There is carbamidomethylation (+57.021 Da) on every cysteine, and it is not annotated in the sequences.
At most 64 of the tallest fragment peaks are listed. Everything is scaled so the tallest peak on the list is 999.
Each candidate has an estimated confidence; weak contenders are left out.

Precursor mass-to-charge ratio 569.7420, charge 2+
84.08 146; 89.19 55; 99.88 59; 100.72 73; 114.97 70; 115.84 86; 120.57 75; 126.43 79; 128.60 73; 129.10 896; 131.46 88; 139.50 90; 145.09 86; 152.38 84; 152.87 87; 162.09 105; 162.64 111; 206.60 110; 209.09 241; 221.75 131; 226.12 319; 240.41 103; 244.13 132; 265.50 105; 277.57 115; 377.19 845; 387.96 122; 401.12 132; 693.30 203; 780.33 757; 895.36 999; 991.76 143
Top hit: DKDSSNDW[Oxidation]R
Confidence in the match: very strong
Runners-up: -
PTMs: oxidation on W8
Formula: C45H67N15O20
Monoisotopic mass: 1137.4687 Da
Mass error: +0.7 ppm
Intensity explained: 51%
Observed mass: 1137.469 Da
Order not fixed by the main ion series: D1-K2, S5-D7, W8-R9
Marked peaks: 895.36 [y7] | 377.19 [y2] | 780.33 [y6] | 226.12 [b2-H2O] | 693.30 [y5] | 84.08 [imm(K-NH3)] | 244.13 [b2]

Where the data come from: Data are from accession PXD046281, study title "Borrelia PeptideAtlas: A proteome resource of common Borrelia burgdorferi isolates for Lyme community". Taxon: Borreliella burgdorferi. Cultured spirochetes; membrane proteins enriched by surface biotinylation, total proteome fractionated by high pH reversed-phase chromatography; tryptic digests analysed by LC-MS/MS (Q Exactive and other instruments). Conditions of this sample: run type: fraction series; strain: B31-5A4; extract: total proteome, high pH reversed-phase fractionation; fraction: fraction 2.